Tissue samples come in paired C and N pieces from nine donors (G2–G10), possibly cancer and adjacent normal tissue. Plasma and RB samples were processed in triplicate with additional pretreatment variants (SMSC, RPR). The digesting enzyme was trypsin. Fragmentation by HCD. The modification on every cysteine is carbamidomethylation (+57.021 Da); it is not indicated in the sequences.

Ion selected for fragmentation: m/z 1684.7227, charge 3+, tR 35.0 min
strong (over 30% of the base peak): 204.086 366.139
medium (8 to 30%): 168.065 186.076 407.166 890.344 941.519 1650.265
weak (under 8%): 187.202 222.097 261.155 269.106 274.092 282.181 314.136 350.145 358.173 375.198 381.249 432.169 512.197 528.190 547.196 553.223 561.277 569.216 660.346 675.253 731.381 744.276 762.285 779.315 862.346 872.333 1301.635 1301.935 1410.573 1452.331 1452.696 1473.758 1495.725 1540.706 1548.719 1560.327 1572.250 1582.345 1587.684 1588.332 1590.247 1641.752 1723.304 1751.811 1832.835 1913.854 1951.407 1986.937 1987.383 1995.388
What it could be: {"MHYDQSQPPYYNVTAM[+15.9949]NVPIAVWNGGK carrying about 1956 Da of N-glycan of unsettled composition": "fairly high, 90%"}
Assignments:
mz,ion
168.065,HexNAc-2H2O oxonium
186.076,HexNAc-H2O oxonium
204.086,HexNAc oxonium
261.155,y3
269.106,b2
282.181,int PIA
358.173,y4-NH3
366.139,HexHexNAc oxonium
375.198,y4
381.249,int VPIA
432.169,b3
512.197,HexHexNAcFuc oxonium
528.190,Hex2HexNAc oxonium
547.196,b4
561.277,y5
660.346,y6
675.253,b5
731.381,y7
744.276,b6-H2O
762.285,b6
862.346,a7
872.333,b7-H2O
890.344,b7
941.519,y9
1410.573,b11
1473.758,y14
1548.719,Y0^2
1650.265,Y1^2
1751.811,Y2^2
1832.835,Y3^2
1913.854,Y4^2